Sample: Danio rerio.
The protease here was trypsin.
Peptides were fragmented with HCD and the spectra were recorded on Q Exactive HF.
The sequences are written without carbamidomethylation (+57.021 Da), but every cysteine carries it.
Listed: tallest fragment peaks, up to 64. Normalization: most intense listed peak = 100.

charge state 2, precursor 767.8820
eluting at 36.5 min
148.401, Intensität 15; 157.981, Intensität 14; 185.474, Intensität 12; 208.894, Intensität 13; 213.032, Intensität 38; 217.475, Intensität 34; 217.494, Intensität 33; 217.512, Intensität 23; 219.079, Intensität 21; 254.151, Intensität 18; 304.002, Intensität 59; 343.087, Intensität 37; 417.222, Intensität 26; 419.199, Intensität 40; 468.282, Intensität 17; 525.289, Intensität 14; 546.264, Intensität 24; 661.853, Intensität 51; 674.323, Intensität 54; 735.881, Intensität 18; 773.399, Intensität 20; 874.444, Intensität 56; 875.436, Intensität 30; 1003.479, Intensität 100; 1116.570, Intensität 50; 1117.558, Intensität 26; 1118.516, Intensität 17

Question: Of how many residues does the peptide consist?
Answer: 13 residues in total.

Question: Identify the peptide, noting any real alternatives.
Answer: LSAM[Oxidation]IETVQENQR (prob. 0.99)

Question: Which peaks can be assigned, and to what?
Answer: 417.222 y3 | 546.264 y4 | 674.323 y5 | 773.399 y6 | 874.444 y7 | 1003.479 y8 | 1116.570 y9 | 419.199 b4 | 254.151 b3-H2O | 468.282 b5-CH4SO | 735.881 precursor-CH4SO²⁺ | 219.079 AM[Oxidation] internal

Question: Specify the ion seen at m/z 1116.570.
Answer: The peak at m/z 1116.570 is assigned to y9, which represents the last 9 residues (IETVQENQR), charge 1+.

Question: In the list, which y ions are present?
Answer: y3, y4, y5, y6, y7, y8 and y9.

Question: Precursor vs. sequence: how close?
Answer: m/z (calc) = 767.8801; error = +2.4 ppm.